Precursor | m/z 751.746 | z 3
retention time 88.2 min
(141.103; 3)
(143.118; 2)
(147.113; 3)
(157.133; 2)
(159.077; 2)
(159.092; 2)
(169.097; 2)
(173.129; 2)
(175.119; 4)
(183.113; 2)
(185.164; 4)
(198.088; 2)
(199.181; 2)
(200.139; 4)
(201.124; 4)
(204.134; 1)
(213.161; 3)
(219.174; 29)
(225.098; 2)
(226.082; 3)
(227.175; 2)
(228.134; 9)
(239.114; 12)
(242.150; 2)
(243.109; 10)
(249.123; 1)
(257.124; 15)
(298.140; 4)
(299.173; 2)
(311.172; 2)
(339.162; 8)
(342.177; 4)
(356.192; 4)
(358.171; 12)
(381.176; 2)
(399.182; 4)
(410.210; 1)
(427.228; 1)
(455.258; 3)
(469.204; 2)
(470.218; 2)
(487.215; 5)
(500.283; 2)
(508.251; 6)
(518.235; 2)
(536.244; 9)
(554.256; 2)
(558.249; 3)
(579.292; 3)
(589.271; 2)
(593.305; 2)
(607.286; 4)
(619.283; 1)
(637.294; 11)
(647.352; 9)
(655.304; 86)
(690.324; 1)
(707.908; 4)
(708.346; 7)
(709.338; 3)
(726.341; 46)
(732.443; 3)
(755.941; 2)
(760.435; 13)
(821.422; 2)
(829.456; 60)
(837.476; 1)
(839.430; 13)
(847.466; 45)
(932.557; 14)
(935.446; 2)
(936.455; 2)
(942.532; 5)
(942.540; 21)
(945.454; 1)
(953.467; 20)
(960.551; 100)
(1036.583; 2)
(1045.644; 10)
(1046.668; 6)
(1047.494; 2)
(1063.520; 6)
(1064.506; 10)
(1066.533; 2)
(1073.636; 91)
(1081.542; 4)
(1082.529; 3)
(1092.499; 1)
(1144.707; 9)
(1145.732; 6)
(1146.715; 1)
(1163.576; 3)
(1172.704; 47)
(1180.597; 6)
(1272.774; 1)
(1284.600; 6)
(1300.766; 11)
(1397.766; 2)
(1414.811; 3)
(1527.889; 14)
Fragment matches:
y2+ +HT 257.124
y3+ +T 358.171
y4+ +E 487.215
y5+ +A 558.249
y6+ +P 655.304
y7+ +A 726.341
y8+ +L 839.430
y9+ +N 953.467
y11+ +VQ 1180.597
b4+ 500.283
b5+ +F 647.352
b6+ +L 760.435
b7+ +S 847.466
b8+ +L 960.551
b9+ +L 1073.636
b10+ +V 1172.704
b11+ +Q 1300.766
b12+ +N 1414.811
b12++ 707.908
b13+ +L 1527.889
y2-H2O+ 239.114
y4-H2O+ 469.204
y6-H2O+ 637.294
y8-H2O+ 821.422
y10-H2O+ 1063.520
y10-NH3+ 1064.506
y11-NH3+ 1163.576
b7-H2O+ 829.456
b8-H2O+ 942.540
b12-NH3+ 1397.766
b13-NH3++ 755.941
a6+ 732.443
a8+ 932.557
a9+ 1045.644
a10+ 1144.707
a11+ 1272.774
internal AP-CO 141.103
internal AP 169.097
internal LS-CO 173.129
internal LS-H2O 183.113
internal LV-CO 185.164
internal LL-CO 199.181
internal VQ-CO 200.139
internal LS 201.124
internal LV 213.161
internal LL 227.175
internal VQ 228.134
internal QN 243.109
internal TF 249.123
internal PAE 298.140
internal NLA 299.173
internal VQN 342.177
internal QNL 356.192
internal QNLA 427.228
internal LVQN 455.258
internal PAETH 536.244
Rank 1: RLETFLSLLVQNLAPAETHT
Estimated confidence: 0.99
PTMs: none
Elemental formula: C101H165N27O31
Calculated mass: 2252.2165 Da
Share of listed intensity explained: 84%
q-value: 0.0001
Protein's organism: Homo sapiens

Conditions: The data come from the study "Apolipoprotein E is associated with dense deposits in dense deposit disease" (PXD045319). Sampled organism(s): Homo sapiens. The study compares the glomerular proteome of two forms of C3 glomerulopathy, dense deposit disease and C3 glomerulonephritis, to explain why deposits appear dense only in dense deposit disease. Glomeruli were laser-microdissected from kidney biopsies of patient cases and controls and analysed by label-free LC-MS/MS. Proteolysis was carried out with trypsin.